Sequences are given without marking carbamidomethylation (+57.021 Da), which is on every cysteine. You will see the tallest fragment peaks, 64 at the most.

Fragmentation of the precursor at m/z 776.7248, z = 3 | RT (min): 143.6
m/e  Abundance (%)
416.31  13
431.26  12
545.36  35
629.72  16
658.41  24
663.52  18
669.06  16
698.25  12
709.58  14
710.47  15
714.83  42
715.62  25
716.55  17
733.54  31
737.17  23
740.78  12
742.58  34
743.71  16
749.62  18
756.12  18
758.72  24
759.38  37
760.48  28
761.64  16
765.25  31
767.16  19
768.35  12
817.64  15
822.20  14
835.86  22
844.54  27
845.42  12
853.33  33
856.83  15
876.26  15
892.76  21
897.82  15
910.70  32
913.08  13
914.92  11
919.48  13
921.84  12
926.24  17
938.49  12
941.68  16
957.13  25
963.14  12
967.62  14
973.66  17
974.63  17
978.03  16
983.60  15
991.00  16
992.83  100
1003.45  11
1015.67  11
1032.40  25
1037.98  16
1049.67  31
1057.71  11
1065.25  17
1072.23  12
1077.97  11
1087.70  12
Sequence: LTYLSTVYEGDLEDALEALGR (near certain)
PTMs: none | Monoisotopic mass: 2327.1533 Da | Matched intensity: 27% | Species: Staphylococcus aureus | Order not fixed by the main ion series: L1-T2, Y3-L4, T6-Y8, E9-L12, D14-A15, L19-R21
Fragment annotation: y4+ 416.31, y5+ 545.36, y6+ 658.41, y8+ 844.54, y9+ 973.66, y16++ 876.26, y17++ 919.48, y19++ 1057.71, b8+ 941.68, b15++ 835.86, b16++ 892.76, b17++ 957.13, b18++ 992.83, y8+ isotope 845.42

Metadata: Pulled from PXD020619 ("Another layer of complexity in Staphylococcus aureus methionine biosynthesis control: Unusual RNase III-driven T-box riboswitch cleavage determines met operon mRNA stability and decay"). This one is from Staphylococcus aureus subsp. aureus str. Newman. Protease for the digest: trypsin. Acquired with CID fragmentation. The fragment scans are low resolution (about ±0.5 m/z).